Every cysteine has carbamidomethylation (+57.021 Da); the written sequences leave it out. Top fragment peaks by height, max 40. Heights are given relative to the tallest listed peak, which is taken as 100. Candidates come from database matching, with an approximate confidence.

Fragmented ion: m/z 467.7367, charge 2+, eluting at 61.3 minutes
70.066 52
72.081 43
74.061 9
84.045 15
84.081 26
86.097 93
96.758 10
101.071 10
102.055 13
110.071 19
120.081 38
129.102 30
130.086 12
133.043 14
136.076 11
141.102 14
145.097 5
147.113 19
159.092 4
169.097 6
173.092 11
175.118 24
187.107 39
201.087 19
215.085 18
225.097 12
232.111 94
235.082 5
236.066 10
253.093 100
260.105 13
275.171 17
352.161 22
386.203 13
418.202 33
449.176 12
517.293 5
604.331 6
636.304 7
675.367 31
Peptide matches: {"CVASLEGAK": "very high, 99%"}
Formula: C38H67N11O14S; Intensity explained: 47%; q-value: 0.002
Peak identities:
  147.113 y1
  275.171 y3
  517.293 y5
  604.331 y6
  675.367 y7
  260.105 b2
  129.102 y1-H2O
  130.086 y1-NH3
  386.203 y4-H2O
  133.043 a1
  232.111 a2
  72.081 immonium V
  84.045 immonium E-H2O
  84.081 immonium K-NH3
  86.097 immonium L/I
  102.055 immonium E

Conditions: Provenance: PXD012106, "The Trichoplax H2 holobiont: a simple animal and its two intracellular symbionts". The sample was obtained from Trichoplax sp. H2. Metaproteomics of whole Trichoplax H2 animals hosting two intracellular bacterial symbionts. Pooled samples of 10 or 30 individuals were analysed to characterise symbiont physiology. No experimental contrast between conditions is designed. Proteins were cut into peptides with trypsin. Acquisition details: instrument Q Exactive, fragmentation HCD.